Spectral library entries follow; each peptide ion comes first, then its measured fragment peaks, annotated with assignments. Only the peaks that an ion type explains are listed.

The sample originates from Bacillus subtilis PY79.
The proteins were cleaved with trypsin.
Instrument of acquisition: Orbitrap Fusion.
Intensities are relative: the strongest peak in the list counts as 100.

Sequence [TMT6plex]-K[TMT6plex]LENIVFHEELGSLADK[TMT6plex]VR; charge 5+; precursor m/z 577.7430
[
943.599|100 "b4+"
1056.680|95 "b5+"
1155.751|94 "b6+"
1028.685|58 "a5+"
1302.820|52 "b7+"
1445.813|40 "y11+"
1074.647|36 "y8+"
110.071|36 "Imm-H"
1316.770|32 "y10+"
1187.732|29 "y9+"
631.446|25 "y3+"
1582.878|24 "y12+"
829.557|18 "b3+"
1697.965|16 "b10+"
1568.923|15 "b9+"
915.603|15 "a4+"
120.081|14 "Imm-F"
1439.881|12 "b8+"
230.171|11 "tag ion"
1127.757|11 "a6+"
1729.944|9 "y13+"
1017.624|8 "y7+"
1274.827|8 "a7+"
175.119|7 "y1+"
1298.765|6 "y10-H2O+"
930.593|5 "y6+"
267.109|5 "HE internal"
285.135|5 "FH internal"
817.509|4 "y5+"
587.431|4 "b1+"
1868.072|3 "b12+"
259.093|3 "EE internal"
800.484|3 "y5-NH3+"
700.513|2 "b2+"
257.140|2 "FH-CO internal"
559.434|2 "a1+"
614.420|2 "y3-NH3+"
414.178|2 "FHE internal"
]
Probability correct: 0.99

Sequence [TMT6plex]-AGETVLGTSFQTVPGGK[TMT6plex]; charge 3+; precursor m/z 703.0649
[
587.373|100 "y4+"
687.389|50 "b5+"
230.171|41 "tag ion"
800.473|29 "b6+"
376.277|25 "y1+"
588.321|22 "b4+"
857.495|20 "b7+"
1027.564|19 "b9-H2O+"
490.320|19 "y3+"
120.081|15 "Imm-F"
958.542|11 "b8+"
1420.799|10 "y12+"
659.394|10 "a5+"
212.103|10 "PGG internal"
1045.574|10 "b9+"
669.380|8 "b5-H2O+"
433.298|7 "y2+"
487.273|7 "b3+"
1402.791|6 "y12-H2O+"
940.532|5 "b8-H2O+"
1174.630|5 "b10-H2O+"
1192.641|4 "b10+"
301.208|4 "b1+"
760.438|4 "y13++"
930.546|3 "a8+"
560.323|3 "a4+"
]
Probability correct: 0.99